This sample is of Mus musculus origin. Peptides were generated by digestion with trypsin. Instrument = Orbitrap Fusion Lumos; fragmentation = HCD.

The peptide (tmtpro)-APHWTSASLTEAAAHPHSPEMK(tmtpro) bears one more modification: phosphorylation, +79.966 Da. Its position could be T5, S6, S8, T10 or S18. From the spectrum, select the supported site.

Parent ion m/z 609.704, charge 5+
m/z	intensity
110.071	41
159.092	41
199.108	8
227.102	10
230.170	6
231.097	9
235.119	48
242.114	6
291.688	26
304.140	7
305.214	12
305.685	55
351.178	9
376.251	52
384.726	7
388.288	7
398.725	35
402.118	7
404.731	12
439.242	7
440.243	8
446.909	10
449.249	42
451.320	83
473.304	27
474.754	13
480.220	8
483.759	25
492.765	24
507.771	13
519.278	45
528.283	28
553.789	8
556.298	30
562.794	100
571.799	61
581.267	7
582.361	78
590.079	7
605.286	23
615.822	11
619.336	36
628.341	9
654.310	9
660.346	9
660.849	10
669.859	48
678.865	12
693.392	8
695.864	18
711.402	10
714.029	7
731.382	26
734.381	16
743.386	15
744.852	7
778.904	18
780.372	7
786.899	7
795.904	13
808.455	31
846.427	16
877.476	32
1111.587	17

S18 bears the modification, and the peptide is (tmtpro)-APHWTSASLTEAAAHPHS(ph)PEMK(tmtpro). What is seen for y7++ at 605.286, b11++ at 743.386 and b12++ at 778.904 fits S18 and does not fit T10. The assignment to S18 agrees with b8++ at 571.799, y7++ at 605.286 and b12++ at 778.904, while the assignment to S8 does not. The evidence from b6++ at 492.765, b7++ at 528.283 and b8++ at 571.799 fits S18 and not S6.

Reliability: 99%
Ion assignments:
451.32  y1+
582.36  y2+
291.69  y2++
711.40  y3+
808.46  y4+
404.73  y4++
605.29  y7++
744.85  y10++
780.37  y11++
376.25  b1+
473.30  b2+
305.69  b3++
398.73  b4++
449.25  b5++
492.77  b6++
528.28  b7++
571.80  b8++
628.34  b9++
678.87  b10++
743.39  b11++
778.90  b12++
693.39  y3-H2O+
877.48  y5-H3PO4+
439.24  y5-H3PO4++
507.77  y6-H3PO4++
1111.59  y7-H3PO4+
556.30  y7-H3PO4++
660.35  y9-H3PO4++
695.86  y10-H3PO4++
731.38  y11-H3PO4++
795.90  y12-H3PO4++
846.43  y13-H3PO4++
440.24  b5-H2O++
483.76  b6-H2O++
519.28  b7-H2O++
562.79  b8-H2O++
619.34  b9-H2O++
669.86  b10-H2O++
734.38  b11-H2O++
199.11  int(PE-CO)
227.10  int(PE)
231.10  int(TE)
235.12  int(PH)
351.18  int(AAAH)
402.12  int(PHS(ph))
110.07  H immonium
159.09  W immonium
305.21  tag ion
660.85  y9-H3PO4++ isotope